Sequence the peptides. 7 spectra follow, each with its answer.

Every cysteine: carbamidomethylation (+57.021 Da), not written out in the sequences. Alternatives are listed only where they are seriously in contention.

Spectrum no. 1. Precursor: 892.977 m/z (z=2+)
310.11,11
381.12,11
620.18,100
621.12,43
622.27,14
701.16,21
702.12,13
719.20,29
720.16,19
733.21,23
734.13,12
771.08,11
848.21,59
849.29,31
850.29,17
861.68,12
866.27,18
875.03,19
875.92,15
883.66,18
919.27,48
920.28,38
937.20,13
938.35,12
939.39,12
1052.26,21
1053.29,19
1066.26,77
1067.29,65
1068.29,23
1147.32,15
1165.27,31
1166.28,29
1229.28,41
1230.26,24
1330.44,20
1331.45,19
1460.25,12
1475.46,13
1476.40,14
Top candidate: ILVETYFADIPAAAYK (95%)
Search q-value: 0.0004
Order not fixed by the main ion series: I1-E4, P11-A13, Y15-K16
Fragment matches: 310.11 = y2 +YK; 381.12 = y3 +A; 620.18 = y6 +PAA; 733.21 = y7 +I; 848.21 = y8 +D; 919.27 = y9 +A; 1066.26 = y10 +F; 1229.28 = y11 +Y; 1330.44 = y12 +T; 719.20 = b6; 866.27 = b7 +F; 937.20 = b8 +A; 1052.26 = b9 +D; 1165.27 = b10 +I; 1475.46 = b14; 701.16 = b6-H2O; 1147.32 = b10-H2O; 883.66 = precursor-H2O++; 621.12 = y6 iso1; 734.13 = y7 iso1; 849.29 = y8 iso1; 1067.29 = y10 iso1; 1166.28 = b10 iso1; 1230.26 = y11 iso1; 1331.45 = y12 iso1; 1476.40 = b14 iso1

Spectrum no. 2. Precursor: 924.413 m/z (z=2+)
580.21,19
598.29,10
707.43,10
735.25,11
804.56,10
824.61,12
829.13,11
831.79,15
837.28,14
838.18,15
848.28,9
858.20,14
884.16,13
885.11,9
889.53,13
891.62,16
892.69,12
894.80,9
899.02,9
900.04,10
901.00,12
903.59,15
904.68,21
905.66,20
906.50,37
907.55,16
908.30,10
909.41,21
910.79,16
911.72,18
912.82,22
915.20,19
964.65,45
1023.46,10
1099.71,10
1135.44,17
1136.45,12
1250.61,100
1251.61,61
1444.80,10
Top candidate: GEFTYPSFSLDEACKP (90%)
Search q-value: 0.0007
Order not fixed by the main ion series: G1-T4, P6-A13, C14-P16
Fragment matches: 1250.61 = y11; 707.43 = y12++ +Y; 598.29 = b5; 1444.80 = b13; 1135.44 = y10-H2O; 580.21 = b5-H2O; 1136.45 = y10-H2O iso1; 1251.61 = y11 iso1

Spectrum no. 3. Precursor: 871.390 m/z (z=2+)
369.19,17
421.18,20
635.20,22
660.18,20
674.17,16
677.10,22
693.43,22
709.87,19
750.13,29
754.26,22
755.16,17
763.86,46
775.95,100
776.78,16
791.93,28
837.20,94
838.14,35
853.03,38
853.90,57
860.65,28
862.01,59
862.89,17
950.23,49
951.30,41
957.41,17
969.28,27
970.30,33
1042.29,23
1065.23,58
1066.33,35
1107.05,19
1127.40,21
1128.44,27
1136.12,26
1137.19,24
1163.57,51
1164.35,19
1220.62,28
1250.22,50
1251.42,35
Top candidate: TNFENADLSDTLMDR (99%)
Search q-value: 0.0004
Order not fixed by the main ion series: T1-N2, F3-E4, T11-L12, M13-R15
Fragment matches: 421.18 = y3 +MDR; 635.20 = y5 +TL; 750.13 = y6 +D; 837.20 = y7 +S; 950.23 = y8 +L; 1065.23 = y9 +D; 1136.12 = y10 +A; 1250.22 = y11 +N; 763.86 = y13++ +FE; 677.10 = b6; 791.93 = b7 +D; 1107.05 = b10 +LSD; 660.18 = b6-NH3; 862.01 = precursor-H2O++; 838.14 = y7 iso1; 1066.33 = y9 iso1; 1137.19 = y10 iso1; 1251.42 = y11 iso1

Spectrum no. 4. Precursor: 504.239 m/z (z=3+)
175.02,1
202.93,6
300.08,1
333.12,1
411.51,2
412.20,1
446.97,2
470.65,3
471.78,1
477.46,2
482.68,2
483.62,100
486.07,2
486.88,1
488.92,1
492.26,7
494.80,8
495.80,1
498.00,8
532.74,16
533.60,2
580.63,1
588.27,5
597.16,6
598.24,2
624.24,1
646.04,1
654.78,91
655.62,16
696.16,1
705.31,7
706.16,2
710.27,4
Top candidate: TTDEPPHVEGDSVK (90%)
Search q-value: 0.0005
Order not fixed by the main ion series: E4-K14
Fragment matches: 597.16 = y11++; 654.78 = y12++ +D; 705.31 = y13++ +T; 470.65 = y13+++; 202.93 = b2 +TT; 588.27 = y11-H2O++; 494.80 = b9-H2O++

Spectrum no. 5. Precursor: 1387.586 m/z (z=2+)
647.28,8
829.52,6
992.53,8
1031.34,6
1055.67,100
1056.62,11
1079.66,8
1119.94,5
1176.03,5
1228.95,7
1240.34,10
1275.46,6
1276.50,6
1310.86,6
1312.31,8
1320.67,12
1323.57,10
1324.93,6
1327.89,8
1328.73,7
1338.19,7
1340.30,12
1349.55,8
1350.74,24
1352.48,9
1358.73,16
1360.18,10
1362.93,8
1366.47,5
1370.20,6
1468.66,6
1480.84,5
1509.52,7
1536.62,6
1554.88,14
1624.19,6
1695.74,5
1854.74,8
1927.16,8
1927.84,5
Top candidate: MYGGGAGAPPGAYDADEDSYAQGGGSAGPK (90%)
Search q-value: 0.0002
Order not fixed by the main ion series: M1-Y2, G3-A8, P9-D14, A15-D16, E17-D18, A21-K30
Fragment matches: 829.52 = y10; 992.53 = y11 +Y; 1079.66 = y12 +S; 1323.57 = y14 +ED; 1509.52 = y16 +AD; 1055.67 = y22++; 1240.34 = y28++; 1695.74 = b18; 647.28 = b8-H2O; 1927.84 = b20-H2O

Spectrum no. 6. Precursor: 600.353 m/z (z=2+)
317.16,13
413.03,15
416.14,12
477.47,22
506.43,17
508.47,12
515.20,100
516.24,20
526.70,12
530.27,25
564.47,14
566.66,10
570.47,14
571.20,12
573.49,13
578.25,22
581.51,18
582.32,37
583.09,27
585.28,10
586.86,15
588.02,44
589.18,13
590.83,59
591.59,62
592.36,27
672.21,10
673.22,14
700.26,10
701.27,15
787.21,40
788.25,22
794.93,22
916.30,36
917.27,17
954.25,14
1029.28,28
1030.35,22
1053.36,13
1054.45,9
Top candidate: AVLENGSIVAVK (99%)
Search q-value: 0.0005
Order not fixed by the main ion series: A1-V2, G6-I8
Fragment matches: 317.16 = y3 +AVK; 416.14 = y4 +V; 673.22 = y7 +GSI; 787.21 = y8 +N; 916.30 = y9 +E; 1029.28 = y10 +L; 515.20 = y10++; 413.03 = b4; 954.25 = b10; 1053.36 = b11 +V; 591.59 = precursor-H2O++; 788.25 = y8 iso1; 917.27 = y9 iso1; 1030.35 = y10 iso1; 1054.45 = b11 iso1

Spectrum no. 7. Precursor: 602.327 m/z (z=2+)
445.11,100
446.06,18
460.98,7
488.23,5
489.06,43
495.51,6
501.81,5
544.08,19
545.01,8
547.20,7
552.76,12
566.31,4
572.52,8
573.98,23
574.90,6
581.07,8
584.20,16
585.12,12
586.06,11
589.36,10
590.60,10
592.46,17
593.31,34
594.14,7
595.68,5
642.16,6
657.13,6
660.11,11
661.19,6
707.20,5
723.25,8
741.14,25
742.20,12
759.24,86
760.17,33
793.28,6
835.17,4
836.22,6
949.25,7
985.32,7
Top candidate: TTGSTVLVPESI (90%)
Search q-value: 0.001
Order not fixed by the main ion series: T1-V6, P9-E10, S11-I12
Fragment matches: 445.11 = y4; 544.08 = y5 +V; 657.13 = y6 +L; 547.20 = b6; 660.11 = b7 +L; 759.24 = b8 +V; 985.32 = b10 +PE; 642.16 = b7-H2O; 593.31 = precursor-H2O++; 446.06 = y4 iso1; 545.01 = y5 iso1; 661.19 = b7 iso1; 760.17 = b8 iso1

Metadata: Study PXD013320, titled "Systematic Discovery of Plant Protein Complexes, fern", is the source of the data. This sample is of Ceratopteris richardii origin. Native protein complexes of fern (Ceratopteris richardii) frond extract were separated by size exclusion chromatography to profile co-fractionating proteins. Runs are consecutive fractions of a single separation, with no treatment comparison. Digested with trypsin. Instrument used: Orbitrap Fusion. Fragments were measured at unit resolution, so match them within 0.5 m/z.